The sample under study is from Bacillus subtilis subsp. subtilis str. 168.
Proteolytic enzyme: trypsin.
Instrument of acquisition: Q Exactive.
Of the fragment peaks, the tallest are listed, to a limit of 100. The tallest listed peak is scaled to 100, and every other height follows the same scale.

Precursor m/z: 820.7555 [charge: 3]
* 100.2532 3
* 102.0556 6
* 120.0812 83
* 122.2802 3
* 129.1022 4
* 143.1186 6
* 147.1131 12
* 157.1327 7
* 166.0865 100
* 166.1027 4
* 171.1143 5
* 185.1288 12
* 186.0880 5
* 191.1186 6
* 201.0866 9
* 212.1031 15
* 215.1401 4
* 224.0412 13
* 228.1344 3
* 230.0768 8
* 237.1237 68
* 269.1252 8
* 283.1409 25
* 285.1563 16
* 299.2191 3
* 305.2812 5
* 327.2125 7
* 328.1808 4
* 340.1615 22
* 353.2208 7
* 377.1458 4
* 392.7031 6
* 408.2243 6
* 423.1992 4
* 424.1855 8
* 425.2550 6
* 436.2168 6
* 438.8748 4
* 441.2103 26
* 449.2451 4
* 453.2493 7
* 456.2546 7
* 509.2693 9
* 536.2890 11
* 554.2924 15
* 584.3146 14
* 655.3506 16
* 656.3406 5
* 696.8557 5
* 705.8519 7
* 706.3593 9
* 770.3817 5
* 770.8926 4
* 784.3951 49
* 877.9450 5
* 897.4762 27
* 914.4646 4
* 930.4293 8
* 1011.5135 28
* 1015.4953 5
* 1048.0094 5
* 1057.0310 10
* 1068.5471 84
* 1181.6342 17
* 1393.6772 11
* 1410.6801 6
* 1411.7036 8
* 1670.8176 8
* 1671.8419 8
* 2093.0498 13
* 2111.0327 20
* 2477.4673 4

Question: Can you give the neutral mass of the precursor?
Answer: That works out to 2459.245 Da: (m/z − 1.00728) × 3.

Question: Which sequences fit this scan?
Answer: RAVEQAELNGLNDFLTGPNAIAF, probability 0.99

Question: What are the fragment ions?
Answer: 166.0865 [y(1)] | 237.1237 [y(2)] | 327.2125 [b(3)] | 456.2546 [b(4)] | 584.3146 [b(5)] | 655.3506 [b(6)] | 328.1808 [b(6)²⁺] | 784.3951 [b(7)] | 392.7031 [b(7)²⁺] | 897.4762 [b(8)] | 449.2451 [b(8)²⁺] | 1011.5135 [b(9)] | 1068.5471 [b(10)] | 1181.6342 [b(11)] | 1410.6801 [b(13)] | 705.8519 [b(13)²⁺] | 1670.8176 [b(15)] | 2111.0327 [b(20)] | 1393.6772 [b(13)-NH3] | 696.8557 [b(13)-H2O²⁺] | 770.3817 [b(14)-H2O²⁺] | 877.9450 [b(16)-NH3²⁺] | 2093.0498 [b(20)-H2O] | 299.2191 [a(3)] | 143.1186 [int AV-CO] | 157.1327 [int AI-CO] | 171.1143 [int AV] | 185.1288 [int AI] | 186.0880 [int NA] | 201.0866 [int AE] | 212.1031 [int PN] | 215.1401 [int LT] | 228.1344 [int LN] | 230.0768 [int ND] | 269.1252 [int GPN] | 283.1409 [int PNA] | 285.1563 [int LNG] | 340.1615 [int GPNA] | 377.1458 [int NDF] | 102.0556 [imm E] | 120.0812 [imm F] | 706.3593 [b(13)²⁺+i]

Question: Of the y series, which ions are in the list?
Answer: y1 and y2.

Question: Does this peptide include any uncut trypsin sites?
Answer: It contains 1, located after R1.

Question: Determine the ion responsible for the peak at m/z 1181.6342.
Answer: Peak at m/z 1181.6342, assigned b(11): the first 11 residues (RAVEQAELNGL), charge 1+.